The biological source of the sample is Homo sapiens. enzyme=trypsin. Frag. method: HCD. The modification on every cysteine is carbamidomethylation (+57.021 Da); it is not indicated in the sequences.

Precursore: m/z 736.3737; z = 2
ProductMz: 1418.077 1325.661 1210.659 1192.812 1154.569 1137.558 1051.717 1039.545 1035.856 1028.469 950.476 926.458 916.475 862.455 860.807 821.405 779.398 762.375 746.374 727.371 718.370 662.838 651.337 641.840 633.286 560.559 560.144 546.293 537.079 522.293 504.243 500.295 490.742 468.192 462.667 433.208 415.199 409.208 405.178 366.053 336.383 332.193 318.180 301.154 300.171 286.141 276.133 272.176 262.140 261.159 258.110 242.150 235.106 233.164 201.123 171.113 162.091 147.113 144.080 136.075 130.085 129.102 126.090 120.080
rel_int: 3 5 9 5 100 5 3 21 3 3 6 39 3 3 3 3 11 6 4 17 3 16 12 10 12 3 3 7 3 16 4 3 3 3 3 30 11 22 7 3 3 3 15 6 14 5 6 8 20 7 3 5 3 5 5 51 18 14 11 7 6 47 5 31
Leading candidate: [+42.0106]-FKDIFQEIFDK - 99%
PTMs: acetylation on the N-terminus
Molecular formula: C71H102N14O20
Theoretical neutral mass: 1470.7395 Da
Mass error: -4.5 ppm
Explained intensity: 72%
Cleavages seen: 10 of 10
Source protein: Isocitrate dehydrogenase [NADP], mitochondrial (IDH2, P48735)
Organism: Homo sapiens
Neutral mass: 1470.733 Da
Stretches of unproven order: none
Peak identities:
- immonium F, 120.080
- y1-H2O, 129.102
- y1-NH3, 130.085
- y1, 147.113
- a1, 162.091
- internal-IF-CO, 233.164
- internal-QE, 258.110
- internal-IF, 261.159
- y2, 262.140
- internal-FQ, 276.133
- b2-H2O, 300.171
- b2-NH3, 301.154
- b2, 318.180
- internal-FQE, 405.178
- y3, 409.208
- b3-H2O, 415.199
- b3, 433.208
- internal-DIFQ, 504.243
- y4, 522.293
- b4, 546.293
- y10++, 641.840
- y5, 651.337
- precursor-H2O++, 727.371
- y6-NH3, 762.375
- y6, 779.398
- b6, 821.405
- y7, 926.458
- b7, 950.476
- y8, 1039.545
- y9-NH3, 1137.558
- y9, 1154.569
- b10, 1325.661